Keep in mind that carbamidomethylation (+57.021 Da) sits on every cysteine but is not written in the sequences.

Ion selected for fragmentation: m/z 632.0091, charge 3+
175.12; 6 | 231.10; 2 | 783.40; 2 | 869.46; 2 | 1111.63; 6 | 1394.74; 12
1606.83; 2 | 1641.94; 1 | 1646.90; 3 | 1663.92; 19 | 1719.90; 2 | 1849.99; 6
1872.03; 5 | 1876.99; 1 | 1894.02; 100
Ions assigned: nothing assigned
Interpretation: none found
Neutral mass: 1893.005 Da

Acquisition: The biological material was derived from Homo sapiens. Experimental condition: material: cerebrospinal fluid. Proteins were proteolysed with trypsin. Recorded on Q Exactive. The peak lists were processed by MaxQuant, which moves fragments of known charge to their 1+ m/z.